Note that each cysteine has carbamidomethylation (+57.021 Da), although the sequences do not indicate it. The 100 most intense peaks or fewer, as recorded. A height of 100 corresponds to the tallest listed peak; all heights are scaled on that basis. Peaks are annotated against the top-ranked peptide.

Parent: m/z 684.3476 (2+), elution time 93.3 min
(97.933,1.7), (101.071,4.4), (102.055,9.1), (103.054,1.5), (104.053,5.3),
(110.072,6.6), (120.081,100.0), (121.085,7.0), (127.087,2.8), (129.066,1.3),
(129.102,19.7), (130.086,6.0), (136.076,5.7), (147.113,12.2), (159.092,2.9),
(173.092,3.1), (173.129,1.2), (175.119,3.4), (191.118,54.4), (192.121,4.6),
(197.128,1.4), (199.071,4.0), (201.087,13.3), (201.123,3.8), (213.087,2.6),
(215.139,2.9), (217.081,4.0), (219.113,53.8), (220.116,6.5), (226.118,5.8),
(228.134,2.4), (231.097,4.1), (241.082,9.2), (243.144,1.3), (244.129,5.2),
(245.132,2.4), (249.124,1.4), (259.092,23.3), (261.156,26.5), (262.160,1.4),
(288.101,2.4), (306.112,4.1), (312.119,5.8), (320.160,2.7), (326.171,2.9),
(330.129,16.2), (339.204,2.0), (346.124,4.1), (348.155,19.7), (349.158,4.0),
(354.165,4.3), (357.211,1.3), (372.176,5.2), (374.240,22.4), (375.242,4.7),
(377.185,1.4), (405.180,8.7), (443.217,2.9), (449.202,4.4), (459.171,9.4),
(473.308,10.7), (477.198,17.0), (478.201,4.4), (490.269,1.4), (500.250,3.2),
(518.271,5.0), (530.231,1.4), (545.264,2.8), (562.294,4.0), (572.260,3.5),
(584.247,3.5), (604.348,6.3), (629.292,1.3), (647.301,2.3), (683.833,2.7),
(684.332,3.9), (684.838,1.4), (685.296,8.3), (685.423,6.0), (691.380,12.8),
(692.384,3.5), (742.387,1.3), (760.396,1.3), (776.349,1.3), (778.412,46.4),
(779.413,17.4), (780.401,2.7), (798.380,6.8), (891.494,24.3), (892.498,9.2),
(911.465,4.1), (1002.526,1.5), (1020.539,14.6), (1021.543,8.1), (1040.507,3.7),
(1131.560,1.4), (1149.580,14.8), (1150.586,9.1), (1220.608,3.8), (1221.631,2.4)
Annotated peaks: imm F 120.081; a(2) 191.118; b(2) 219.113; y(7) 778.412; y(2) 261.156; y(8) 891.494; internal EE 259.092; y(3) 374.240; b(3) 348.155; y(1)-H2O 129.102; y(7)+i 779.413; b(4) 477.198; internal AEE 330.129; y(10) 1149.580; y(9) 1020.539; internal AE 201.087; y(6) 691.380; y(1) 147.113; y(4) 473.308; y(8)+i 892.498; internal EE-H2O 241.082; imm E 102.055; y(10)+i 1150.586; internal SSMV 405.180; y(9)+i 1021.543; imm F+i 121.085; b(2)+i 220.116; y(5) 604.348; y(1)-NH3 130.086; internal AEE-H2O 312.119; imm M 104.053; internal EEI 372.176; y(2)-NH3 244.129; y(3)+i 375.242; a(2)+i 192.121; a(4) 449.202; b(4)+i 478.201; internal EEI-H2O 354.165; internal SSM 306.112; internal EE-CO 231.097; b(3)+i 349.158; y(11) 1220.608; internal IS 201.123; y(6)+i 692.384; internal AE-CO 173.092; internal AEEI 443.217; a(3) 320.160; internal SSM-H2O 288.101; internal LN 228.134; y(9)-H2O 1002.526; y(2)+i 262.160; y(2)-H2O 243.144; y(3)-NH3 357.211; y(7)-H2O 760.396; internal IS-CO 173.129
Assignment: FAEEISSMVLNK
Conf.: 99%
Modifications: none
Chemical formula: C60H98N14O20S
Precursor mass error: +0.3 ppm
Matched intensity: 82%
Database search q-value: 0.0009
Species: Nematostella vectensis
Termini: one end was not made by the enzyme
Order not shown by the fragments: none

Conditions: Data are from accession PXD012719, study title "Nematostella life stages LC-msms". Sample source (organism): Nematostella vectensis. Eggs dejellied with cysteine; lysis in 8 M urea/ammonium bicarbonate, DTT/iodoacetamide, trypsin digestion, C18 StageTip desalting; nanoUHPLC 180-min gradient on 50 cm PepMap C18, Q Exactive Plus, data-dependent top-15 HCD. enzyme=trypsin. Dissociation method: HCD.